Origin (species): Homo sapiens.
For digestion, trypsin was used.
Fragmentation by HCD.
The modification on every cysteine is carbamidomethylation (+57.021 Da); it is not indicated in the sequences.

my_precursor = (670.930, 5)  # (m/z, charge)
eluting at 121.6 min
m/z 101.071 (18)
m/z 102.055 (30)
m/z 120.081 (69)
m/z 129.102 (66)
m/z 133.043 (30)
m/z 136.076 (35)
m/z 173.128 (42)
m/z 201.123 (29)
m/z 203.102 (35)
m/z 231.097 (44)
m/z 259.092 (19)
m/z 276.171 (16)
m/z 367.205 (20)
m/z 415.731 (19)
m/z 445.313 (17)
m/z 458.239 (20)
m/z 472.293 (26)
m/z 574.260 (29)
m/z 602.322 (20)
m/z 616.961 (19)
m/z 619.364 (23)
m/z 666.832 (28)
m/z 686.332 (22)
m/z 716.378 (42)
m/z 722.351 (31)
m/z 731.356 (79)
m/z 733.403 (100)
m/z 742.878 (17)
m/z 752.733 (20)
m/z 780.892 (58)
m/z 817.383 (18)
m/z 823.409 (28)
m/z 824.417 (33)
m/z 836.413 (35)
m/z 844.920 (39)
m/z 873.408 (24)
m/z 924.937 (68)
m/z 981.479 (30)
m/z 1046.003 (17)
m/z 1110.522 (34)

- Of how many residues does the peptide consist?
  It has 29 residues.

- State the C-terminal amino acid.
  K (lysine).

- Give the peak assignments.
  y4 at 445.313, y11²⁺ at 602.322, y12²⁺ at 666.832, y13²⁺ at 731.356, y14²⁺ at 780.892, y15²⁺ at 844.920, y16²⁺ at 924.937, y16³⁺ at 616.961, y17²⁺ at 981.479, y18²⁺ at 1046.003, y19²⁺ at 1110.522, y21³⁺ at 817.383, y23³⁺ at 873.408, b2 at 276.171, b4 at 472.293, b5 at 619.364, b6 at 733.403, b6²⁺ at 367.205, b7²⁺ at 415.731, y1-H2O at 129.102, y13-H2O²⁺ at 722.351, y15-NH3²⁺ at 836.413, b6-NH3 at 716.378, b12-H2O²⁺ at 686.332, b13-H2O²⁺ at 742.878, internal TE-CO at 203.102, internal TE at 231.097, internal EE at 259.092, internal PVFN at 458.239, imm. Q at 101.071, imm. E at 102.055, imm. F at 120.081, imm. C(cam) at 133.043

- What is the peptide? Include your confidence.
    KFPVFNPATEEELCQVEEGDKEDVDKAVK (0.99)

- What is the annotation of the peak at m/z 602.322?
  Ion: y11²⁺. m/z: 602.322. Corresponds to the last 11 residues (GDKEDVDKAVK), charge 2+.

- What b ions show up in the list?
  b2, b4, b5, b6 and b7.

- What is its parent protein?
  Aldehyde dehydrogenase 1A1 (ALDH1A1, P00352), residues 37 to 65.